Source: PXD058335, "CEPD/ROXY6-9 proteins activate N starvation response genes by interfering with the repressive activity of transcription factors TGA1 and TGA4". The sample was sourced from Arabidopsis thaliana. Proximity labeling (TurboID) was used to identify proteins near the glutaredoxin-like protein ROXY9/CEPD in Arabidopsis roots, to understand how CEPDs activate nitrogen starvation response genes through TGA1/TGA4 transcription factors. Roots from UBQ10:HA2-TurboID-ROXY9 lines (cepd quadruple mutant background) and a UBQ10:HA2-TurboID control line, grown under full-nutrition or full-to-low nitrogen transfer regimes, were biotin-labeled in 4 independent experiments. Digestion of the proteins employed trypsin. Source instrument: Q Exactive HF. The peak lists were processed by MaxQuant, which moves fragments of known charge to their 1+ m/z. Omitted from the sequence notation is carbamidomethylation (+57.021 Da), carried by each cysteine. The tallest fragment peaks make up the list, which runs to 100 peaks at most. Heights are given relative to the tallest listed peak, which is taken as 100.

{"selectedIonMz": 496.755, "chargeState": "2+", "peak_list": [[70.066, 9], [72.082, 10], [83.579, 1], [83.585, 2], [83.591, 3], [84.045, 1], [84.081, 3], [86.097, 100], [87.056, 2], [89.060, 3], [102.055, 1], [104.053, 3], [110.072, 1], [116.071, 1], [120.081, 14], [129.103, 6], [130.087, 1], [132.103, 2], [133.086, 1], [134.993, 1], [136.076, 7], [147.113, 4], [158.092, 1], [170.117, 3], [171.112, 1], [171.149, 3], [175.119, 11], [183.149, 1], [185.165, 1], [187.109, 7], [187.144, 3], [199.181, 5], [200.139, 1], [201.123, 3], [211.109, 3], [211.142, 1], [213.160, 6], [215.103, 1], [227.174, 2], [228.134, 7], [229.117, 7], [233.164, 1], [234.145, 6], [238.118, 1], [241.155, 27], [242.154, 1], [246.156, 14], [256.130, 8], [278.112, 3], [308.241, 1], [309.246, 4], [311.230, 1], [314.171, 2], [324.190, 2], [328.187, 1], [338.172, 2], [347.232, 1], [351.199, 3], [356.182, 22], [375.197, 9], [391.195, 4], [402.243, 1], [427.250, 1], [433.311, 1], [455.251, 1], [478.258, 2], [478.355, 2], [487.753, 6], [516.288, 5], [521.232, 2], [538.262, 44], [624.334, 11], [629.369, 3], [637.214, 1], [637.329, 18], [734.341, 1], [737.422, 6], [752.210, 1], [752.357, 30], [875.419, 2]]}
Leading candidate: [Formyl]-VLDVYEAR (80%)
Assignments:
175.119  y1
246.156  y2
375.197  y3
538.262  y4
637.329  y5
752.357  y6
241.155  b2
356.182  b3
455.251  b4
158.092  y1-NH3
521.232  y4-NH3
734.341  y6-H2O
338.172  b3-H2O
213.160  a2
328.187  a3
487.753  parent-H2O++
187.109  internal DV-CO
201.123  internal LD-CO
215.103  internal DV
229.117  internal LD
72.082  immonium V
84.045  immonium E-H2O
86.097  immonium L/I
102.055  immonium E
136.076  immonium Y